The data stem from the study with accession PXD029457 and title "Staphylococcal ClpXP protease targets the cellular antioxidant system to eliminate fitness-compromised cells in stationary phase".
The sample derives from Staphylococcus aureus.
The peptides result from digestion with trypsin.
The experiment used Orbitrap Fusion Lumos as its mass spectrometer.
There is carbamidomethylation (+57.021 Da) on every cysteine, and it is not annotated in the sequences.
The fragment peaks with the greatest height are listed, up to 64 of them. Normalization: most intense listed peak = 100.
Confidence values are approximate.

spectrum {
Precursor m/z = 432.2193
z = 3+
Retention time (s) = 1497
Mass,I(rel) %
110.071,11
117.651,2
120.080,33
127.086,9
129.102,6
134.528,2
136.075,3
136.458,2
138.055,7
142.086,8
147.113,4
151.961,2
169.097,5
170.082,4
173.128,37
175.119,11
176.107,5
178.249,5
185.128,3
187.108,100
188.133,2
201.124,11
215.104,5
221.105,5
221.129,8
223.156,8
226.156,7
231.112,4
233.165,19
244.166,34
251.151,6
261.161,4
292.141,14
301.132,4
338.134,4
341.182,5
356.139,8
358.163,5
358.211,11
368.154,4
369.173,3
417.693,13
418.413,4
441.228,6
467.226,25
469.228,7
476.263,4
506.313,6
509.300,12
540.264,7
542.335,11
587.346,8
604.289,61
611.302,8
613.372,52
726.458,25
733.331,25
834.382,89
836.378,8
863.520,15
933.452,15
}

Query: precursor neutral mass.
Mass (neutral) 1293.636 Da, computed as (m/z − 1.00728) × 3.

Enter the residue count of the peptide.
The peptide has 10 residues.

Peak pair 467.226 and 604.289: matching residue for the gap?
The distance between the peaks is 137.063, which fits the residue mass of histidine (H), 137.059.

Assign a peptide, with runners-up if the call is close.
LFTVTEHYER, almost certain

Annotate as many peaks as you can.
immonium H = 110.07, immonium F = 120.08, immonium Y = 136.08, y1 = 175.12, a2 = 233.17, b2 = 261.16, y5-H2O++ = 358.16, y6++ = 417.69, y3 = 467.23, y4 = 604.29, y5 = 733.33, y6 = 834.38, y7 = 933.45
Another precursor seems to contribute: DVAM(+15.99)HIAAINPK/3 at m/z 432.56, with y1 = 147.11, b2 = 215.10, y2 = 244.17, y3 = 358.21, y5 = 542.34, y6 = 613.37, y7 = 726.46, y8 = 863.52